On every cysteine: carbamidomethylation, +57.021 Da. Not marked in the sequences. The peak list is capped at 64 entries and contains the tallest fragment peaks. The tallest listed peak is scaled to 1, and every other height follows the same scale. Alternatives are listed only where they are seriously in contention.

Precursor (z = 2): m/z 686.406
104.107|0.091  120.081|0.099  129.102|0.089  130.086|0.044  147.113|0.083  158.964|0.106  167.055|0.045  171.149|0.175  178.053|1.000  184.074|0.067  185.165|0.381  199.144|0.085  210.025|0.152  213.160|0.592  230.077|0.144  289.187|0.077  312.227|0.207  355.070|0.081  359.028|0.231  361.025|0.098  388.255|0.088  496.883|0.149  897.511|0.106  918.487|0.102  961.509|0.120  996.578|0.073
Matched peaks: y1 (147.11) | y3 (289.19) | y4 (388.26) | y11 (961.51) | b2 (213.16) | b3 (312.23) | y1-H2O (129.10) | y1-NH3 (130.09) | y11-CH4SO (897.51) | y12-CH4SO (996.58) | a2 (185.17)
Candidate: IVVVGAGM(+15.99)AGLVAAK
Confidence: 90%
Modified residues: oxidation on M8 | Formula: C61H110N16O17S | Share of listed intensity explained: 41% | Bond coverage: 6 of 14 | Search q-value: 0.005 | From protein: Amine oxidase (Lao1, A6JZK6) | Residues: 60-74 | Residues whose order the peaks leave open: I1-V2, G5-L11

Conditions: Source species: Rattus norvegicus. Sample conditions: method: nanoLC-MS/MS, data-dependent acquisition, label-free. The peptides result from digestion with trypsin.